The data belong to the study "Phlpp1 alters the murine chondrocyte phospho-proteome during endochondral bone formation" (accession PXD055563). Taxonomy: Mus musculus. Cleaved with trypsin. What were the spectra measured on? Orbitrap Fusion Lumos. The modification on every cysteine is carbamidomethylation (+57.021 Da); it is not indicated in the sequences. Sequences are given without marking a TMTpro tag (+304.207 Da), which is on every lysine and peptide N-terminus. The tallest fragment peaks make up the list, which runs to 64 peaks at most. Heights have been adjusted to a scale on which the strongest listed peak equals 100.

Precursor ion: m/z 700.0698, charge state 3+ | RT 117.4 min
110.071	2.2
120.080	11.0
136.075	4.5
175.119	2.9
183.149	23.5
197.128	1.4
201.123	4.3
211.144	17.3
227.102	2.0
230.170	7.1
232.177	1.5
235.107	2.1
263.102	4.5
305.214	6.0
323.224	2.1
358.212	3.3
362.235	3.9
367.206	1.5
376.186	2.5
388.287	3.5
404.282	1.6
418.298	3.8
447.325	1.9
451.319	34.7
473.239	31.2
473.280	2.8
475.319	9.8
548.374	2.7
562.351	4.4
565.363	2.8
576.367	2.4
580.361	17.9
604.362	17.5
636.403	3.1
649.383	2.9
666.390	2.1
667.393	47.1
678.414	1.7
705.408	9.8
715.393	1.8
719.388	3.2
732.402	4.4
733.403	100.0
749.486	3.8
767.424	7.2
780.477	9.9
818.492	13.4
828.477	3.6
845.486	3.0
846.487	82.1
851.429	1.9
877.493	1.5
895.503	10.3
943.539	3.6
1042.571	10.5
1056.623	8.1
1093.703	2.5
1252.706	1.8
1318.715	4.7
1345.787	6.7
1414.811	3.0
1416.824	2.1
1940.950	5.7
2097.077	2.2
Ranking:
1. GLEEIPIFDISEK | very strong, 99%
Matched intensity: 84%; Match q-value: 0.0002; Protein's organism: Mus musculus; Neutral mass: 2097.188 Da; Order taken from the database: none
Ion assignments:
733.403 b4
846.487 b5
667.393 y3
451.319 y1
473.239 internal PIFD
183.149 internal IP-28
580.361 y2
604.362 b3
211.144 internal IP
818.492 a5
120.080 immonium F
1042.571 y6
895.503 y5
780.477 y4
475.319 b2
705.408 a4
1056.623 b7
305.214 tag ion
1318.715 b9
263.102 internal FD
562.351 y2-18
201.123 internal IS
362.235 b1
828.477 b5-18
943.539 b6
358.212 internal PIF
649.383 y3-18
376.186 internal IFD
576.367 a3
235.107 internal FD-28
447.325 a2
1252.706 y8
715.393 b4-18
877.493 y5-18